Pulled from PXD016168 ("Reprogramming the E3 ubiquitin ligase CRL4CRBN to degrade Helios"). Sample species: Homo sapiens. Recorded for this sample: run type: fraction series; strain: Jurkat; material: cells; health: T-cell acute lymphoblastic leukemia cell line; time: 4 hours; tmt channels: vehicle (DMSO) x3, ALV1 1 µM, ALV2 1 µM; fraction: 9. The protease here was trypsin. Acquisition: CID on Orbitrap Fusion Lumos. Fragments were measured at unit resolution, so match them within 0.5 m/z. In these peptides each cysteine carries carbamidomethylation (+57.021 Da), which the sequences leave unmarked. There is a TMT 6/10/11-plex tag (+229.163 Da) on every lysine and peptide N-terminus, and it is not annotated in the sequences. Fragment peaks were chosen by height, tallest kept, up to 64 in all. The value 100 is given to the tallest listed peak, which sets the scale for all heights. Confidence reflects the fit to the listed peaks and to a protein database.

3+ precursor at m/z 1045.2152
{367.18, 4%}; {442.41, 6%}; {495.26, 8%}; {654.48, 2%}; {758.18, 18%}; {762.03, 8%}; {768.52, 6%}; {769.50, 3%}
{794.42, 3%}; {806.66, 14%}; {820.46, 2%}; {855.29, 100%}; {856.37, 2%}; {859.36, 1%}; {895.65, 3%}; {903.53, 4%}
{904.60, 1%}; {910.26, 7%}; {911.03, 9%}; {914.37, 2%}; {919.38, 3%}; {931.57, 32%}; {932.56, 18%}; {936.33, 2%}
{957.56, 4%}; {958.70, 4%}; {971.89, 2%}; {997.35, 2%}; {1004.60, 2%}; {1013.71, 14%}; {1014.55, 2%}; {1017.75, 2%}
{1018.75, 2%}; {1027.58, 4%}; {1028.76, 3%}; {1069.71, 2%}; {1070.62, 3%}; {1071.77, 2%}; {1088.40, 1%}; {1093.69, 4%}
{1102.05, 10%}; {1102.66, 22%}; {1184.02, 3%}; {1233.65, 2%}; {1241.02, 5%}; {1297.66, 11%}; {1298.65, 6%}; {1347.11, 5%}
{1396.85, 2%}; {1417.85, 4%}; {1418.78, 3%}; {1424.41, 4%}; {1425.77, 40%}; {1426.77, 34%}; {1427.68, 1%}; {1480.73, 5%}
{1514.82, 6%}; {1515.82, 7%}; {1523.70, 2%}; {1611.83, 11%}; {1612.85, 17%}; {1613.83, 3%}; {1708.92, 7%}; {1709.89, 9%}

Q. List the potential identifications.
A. LVPDNYPPGDQPPPPSYIYGAQHLLR
Assignment confidence: high

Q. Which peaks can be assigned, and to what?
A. 442.41 is b2; 654.48 is b4; 758.18 is y13++; 768.52 is b5; 769.50 is b5 isotope; 794.42 is y7; 806.66 is y14++; 855.29 is y15++; 903.53 is a6; 931.57 is b6; 932.56 is b6 isotope; 957.56 is y8; 1070.62 is y9; 1071.77 is y9 isotope; 1102.05 is y20++; 1297.66 is b10; 1417.85 is y12; 1418.78 is y12 isotope; 1425.77 is b11; 1426.77 is b11 isotope; 1514.82 is y13; 1515.82 is y13 isotope; 1611.83 is y14; 1708.92 is y15; 1709.89 is y15 isotope

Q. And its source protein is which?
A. MSL complex subunit 3 (MSL3, Q8N5Y2), residues 433 to 458 (other genes whose proteins hold it: 1).